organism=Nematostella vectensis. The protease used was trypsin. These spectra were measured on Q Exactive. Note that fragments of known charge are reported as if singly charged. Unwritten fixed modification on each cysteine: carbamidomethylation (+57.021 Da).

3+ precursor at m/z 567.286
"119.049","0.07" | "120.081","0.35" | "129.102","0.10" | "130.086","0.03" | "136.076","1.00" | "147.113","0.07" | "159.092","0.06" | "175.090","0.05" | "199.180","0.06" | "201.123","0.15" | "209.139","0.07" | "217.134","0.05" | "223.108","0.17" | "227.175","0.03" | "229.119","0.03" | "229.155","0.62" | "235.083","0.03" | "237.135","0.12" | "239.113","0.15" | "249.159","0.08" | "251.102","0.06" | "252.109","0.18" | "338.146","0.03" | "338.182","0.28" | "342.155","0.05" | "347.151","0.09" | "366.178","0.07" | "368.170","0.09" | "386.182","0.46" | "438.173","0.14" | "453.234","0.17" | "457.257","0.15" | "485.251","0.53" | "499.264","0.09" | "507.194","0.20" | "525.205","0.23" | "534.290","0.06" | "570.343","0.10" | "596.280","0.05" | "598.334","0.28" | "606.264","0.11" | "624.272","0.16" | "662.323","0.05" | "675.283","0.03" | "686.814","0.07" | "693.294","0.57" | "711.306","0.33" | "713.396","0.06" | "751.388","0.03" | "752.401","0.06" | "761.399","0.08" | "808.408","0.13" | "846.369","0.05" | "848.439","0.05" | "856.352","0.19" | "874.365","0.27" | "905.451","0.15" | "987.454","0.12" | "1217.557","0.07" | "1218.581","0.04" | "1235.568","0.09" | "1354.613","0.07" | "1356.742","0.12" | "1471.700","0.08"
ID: HNGESVSYLFTHVPL [firm]
Modifications: none
Elemental formula: C78H114N20O23
Theoretical neutral mass: 1698.8366 Da
Intensity explained: 75%
Backbone bonds with an ion: 10 of 14
Protein: ribose-phosphate diphosphokinase (NEMVEDRAFT_v1g180130, A7RNC7)
Location: 304-318
Precursor neutral mass: 1698.836 Da
Cleavage: one end was not made by the enzyme
Order not fixed by the main ion series: H1-N2, G3-E4, F10-T11, P14-L15
Annotation: 120.081 is immonium F | 136.076 is immonium Y | 209.139 is internal HV-CO | 223.108 is internal SY-CO | 229.155 is y2 | 235.083 is b2-NH3 | 237.135 is internal HV | 239.113 is internal TH | 251.102 is internal SY | 252.109 is b2 | 338.182 is internal THV | 347.151 is b7-H2O++ | 368.170 is internal FTH-H2O | 386.182 is internal FTH | 438.173 is b4 | 485.251 is internal FTHV | 499.264 is internal LFTH | 507.194 is b5-H2O | 525.205 is b5 | 596.280 is a6 | 606.264 is b6-H2O | 624.272 is b6 | 686.814 is b12++ | 693.294 is b7-H2O | 711.306 is b7 | 713.396 is y6 | 846.369 is a8 | 856.352 is b8-H2O | 874.365 is b8 | 987.454 is b9 | 1217.557 is b11-H2O | 1235.568 is b11 | 1354.613 is b12-H2O | 1471.700 is b13